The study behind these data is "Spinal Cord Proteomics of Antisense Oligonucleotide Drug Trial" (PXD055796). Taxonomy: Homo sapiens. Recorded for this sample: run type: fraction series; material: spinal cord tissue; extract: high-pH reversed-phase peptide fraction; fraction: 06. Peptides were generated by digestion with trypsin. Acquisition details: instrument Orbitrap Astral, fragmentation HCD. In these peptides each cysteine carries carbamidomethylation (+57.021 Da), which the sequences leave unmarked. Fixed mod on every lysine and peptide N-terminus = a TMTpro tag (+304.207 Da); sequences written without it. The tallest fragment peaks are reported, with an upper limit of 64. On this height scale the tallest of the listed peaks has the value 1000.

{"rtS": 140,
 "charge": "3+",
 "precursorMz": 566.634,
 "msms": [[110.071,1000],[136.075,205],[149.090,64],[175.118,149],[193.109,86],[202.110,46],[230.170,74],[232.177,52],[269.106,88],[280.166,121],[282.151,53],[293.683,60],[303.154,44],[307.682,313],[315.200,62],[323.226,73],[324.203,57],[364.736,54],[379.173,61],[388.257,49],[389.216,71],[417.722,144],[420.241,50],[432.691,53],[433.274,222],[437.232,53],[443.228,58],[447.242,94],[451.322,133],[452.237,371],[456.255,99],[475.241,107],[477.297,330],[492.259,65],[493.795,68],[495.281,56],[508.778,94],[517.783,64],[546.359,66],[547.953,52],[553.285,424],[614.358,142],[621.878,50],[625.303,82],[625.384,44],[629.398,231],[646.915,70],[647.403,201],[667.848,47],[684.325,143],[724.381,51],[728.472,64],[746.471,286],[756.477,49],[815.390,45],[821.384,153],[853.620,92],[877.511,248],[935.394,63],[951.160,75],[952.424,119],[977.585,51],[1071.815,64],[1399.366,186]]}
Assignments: y1+ (175.12), y5+ (553.29), y6+ (684.33), y7+ (821.38), y8+ (952.42), b1+ (433.27), b2+ (546.36), b3+ (647.40), b4+ (746.47), b5+ (877.51), y8-NH3+ (935.39), b3-H2O+ (629.40), b4-H2O+ (728.47), int MH (269.11), int PGHS (379.17), imm. H (110.07)
Interpretation: QLTVMHMPGHSR
Probability: 0.99
Modifications: only the fixed ones; Formula: C66[13C]7H121N21[15N]2O19S2; Measured neutral mass: 1696.880 Da; Order taken from the database: P8-S11